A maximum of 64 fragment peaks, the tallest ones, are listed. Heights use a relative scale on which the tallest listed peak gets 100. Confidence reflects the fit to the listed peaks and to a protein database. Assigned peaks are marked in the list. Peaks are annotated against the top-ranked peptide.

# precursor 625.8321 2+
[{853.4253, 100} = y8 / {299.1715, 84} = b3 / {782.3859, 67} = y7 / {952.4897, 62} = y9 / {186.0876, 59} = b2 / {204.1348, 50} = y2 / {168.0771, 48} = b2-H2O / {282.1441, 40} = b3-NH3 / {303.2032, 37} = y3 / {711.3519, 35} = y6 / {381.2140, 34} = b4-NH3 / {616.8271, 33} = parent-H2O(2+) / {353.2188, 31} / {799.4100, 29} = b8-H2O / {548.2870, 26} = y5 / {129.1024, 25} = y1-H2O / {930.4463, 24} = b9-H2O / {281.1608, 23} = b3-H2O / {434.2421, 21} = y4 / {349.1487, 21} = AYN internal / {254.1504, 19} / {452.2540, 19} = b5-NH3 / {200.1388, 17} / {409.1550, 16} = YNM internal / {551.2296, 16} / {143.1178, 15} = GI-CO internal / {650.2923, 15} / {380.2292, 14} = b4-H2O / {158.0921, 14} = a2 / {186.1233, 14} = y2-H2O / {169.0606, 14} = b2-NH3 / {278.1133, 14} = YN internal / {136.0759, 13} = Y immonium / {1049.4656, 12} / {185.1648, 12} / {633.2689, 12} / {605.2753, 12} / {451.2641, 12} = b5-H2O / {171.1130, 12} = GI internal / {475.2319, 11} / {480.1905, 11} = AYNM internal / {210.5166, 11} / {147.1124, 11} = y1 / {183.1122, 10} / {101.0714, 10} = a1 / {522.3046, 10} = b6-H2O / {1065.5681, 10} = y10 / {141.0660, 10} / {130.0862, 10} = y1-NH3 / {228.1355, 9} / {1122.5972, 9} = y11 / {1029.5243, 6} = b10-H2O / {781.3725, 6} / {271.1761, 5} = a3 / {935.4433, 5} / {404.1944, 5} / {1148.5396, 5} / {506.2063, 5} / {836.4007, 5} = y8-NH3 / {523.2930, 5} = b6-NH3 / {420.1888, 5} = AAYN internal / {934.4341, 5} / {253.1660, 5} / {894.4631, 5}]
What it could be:
* QGIVAAYNMVGK [99%]
Elemental formula: C55H91N15O16S; Share of listed intensity explained: 82%; Bond coverage: 11 of 11; Neutral mass: 1249.650 Da; Order not shown by the fragments: none

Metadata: Source organism: Clostridioides difficile 630. Recorded for this sample: strain: 630; material: spores; extract: total spore proteins, urea 8 M. Enzyme used for proteolysis: trypsin. The peptide ions were fragmented by HCD; the mass spectrometer was Q Exactive HF.